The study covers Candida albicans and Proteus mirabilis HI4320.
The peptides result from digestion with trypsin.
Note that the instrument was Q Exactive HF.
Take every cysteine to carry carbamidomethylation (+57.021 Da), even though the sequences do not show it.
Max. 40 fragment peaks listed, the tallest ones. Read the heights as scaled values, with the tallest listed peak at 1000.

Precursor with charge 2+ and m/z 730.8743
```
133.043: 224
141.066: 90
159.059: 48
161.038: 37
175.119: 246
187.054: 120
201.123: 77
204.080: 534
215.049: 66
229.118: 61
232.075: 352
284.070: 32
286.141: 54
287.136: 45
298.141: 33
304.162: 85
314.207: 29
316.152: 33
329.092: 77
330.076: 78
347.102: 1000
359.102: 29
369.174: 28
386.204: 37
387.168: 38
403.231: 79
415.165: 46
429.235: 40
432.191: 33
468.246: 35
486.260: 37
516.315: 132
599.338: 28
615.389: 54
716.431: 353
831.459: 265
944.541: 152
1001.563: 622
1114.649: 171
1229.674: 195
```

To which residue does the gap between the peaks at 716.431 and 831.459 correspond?
Spacing 115.028 -> aspartate (D), residue mass 115.027.

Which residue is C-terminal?
The residue is arginine (R).

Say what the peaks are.
133.04 a1 | 175.12 y1 | 201.12 internal TV | 204.08 a2 | 229.12 internal DL | 232.08 b2 | 286.14 internal DLG | 287.14 y2-NH3 | 298.14 internal DTV-H2O | 304.16 y2 | 314.21 internal TVL | 316.15 internal DTV | 329.09 b3-H2O | 347.10 b3 | 386.20 y3-NH3 | 403.23 y3 | 429.24 internal LDTV | 516.32 y4 | 615.39 y5 | 716.43 y6 | 831.46 y7 | 944.54 y8 | 1001.56 y9 | 1114.65 y10 | 1229.67 y11

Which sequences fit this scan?
CADLGLDTVLVER (prob. 99%)

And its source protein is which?
Dihydrolipoyl dehydrogenase (lpdA, B4F0Y6, Proteus mirabilis), residues 25 to 37.

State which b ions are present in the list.
b2 and b3.

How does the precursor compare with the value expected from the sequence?
With a calculated m/z of 730.8743, the error comes to 0.0 ppm.

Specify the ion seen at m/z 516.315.
mz=516.315; ion=y4; description=the last 4 residues (LVER), charge 1+